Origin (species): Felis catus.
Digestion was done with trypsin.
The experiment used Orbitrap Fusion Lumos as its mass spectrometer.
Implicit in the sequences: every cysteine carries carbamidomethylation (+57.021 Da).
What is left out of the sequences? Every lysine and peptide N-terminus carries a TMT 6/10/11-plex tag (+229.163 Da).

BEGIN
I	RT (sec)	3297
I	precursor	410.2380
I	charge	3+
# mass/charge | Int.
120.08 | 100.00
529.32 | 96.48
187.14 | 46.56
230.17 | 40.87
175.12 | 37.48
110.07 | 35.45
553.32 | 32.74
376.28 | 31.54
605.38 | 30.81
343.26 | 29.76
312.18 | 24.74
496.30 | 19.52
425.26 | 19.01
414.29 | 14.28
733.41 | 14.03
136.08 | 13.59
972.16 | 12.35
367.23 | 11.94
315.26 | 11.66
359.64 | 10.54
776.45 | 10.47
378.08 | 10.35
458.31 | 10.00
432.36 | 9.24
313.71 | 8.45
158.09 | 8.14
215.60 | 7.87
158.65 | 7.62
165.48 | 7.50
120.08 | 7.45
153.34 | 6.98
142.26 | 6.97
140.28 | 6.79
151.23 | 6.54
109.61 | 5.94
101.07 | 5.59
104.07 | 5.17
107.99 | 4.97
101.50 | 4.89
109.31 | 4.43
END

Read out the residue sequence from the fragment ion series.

For the precursor at m/z 410.2380 in charge state 3+, the neutral mass is 1227.692 Da.

For the y series, read from the C-terminus and start from water plus a proton (19.018):
y1 175.12: +156.10 = R
y2 312.18: +137.06 = H
y3 425.26: +113.08 = L/I
y4 496.30: +71.04 = A
y5 553.32: +57.02 = G
Beyond the last y ion, up to the whole peptide (MH+): 675.38 = residues not identified by this step

Beginning at a proton (1.007), read the b ions from the N-terminus:
b1 343.26: +342.25 = L/I with the terminal +229.16
b2 414.29: +71.03 = A
b3 529.32: +115.03 = D
b5 733.41: +204.09 = tentatively F + G, order unknown

Joining the ladders at b 529.32 and y 553.32: 147.07 = F

Matched to LADFGALHR, 1227.693 Da calc. Note that the steps do not separate L from I.

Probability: 0.99
Identified fragments: [(175.12, "y1"), (312.18, "y2"), (425.26, "y3"), (496.30, "y4"), (553.32, "y5"), (343.26, "b1"), (414.29, "b2"), (529.32, "b3"), (733.41, "b5"), (158.09, "y1-NH3"), (315.26, "a1"), (110.07, "H immonium"), (120.08, "F immonium"), (230.17, "intact tag")]